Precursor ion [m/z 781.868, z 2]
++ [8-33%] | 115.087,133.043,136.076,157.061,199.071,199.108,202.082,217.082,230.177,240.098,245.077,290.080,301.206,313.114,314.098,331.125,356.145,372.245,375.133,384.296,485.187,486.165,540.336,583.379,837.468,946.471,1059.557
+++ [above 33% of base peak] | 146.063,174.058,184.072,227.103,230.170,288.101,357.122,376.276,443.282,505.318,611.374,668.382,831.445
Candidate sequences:
#1 [+42.0106]-MNSELDYYEK[+229.1629] (secure)
Modifications: acetylation on the N-terminus and a TMT 6/10/11-plex tag on K10
Bonds covered: 9 of 9
Neutral mass: 1561.721 Da
Residues the ladder does not order: none
Annotation:
376.276: y1
505.318: y2
668.382: y3
831.445: y4
946.471: y5
1059.557: y6
174.058: b1
288.101: b2
375.133: b3
357.122: b3-H2O
486.165: b4-H2O
146.063: a1
184.072: int. NS-H2O
199.071: int. SE-H2O
202.082: int. NS
217.082: int. SE
313.114: int. NSE-H2O
331.125: int. NSE
136.076: immonium Y
230.170: whole tag

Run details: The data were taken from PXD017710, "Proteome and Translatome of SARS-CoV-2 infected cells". Species: Homo sapiens. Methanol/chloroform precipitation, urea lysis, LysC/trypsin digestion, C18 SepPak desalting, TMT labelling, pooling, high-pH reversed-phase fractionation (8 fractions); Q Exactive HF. Conditions of this sample: run type: fraction series; material: cells; fraction: 1. Protease for the digest: trypsin. How were the spectra acquired? On Q Exactive HF, using HCD.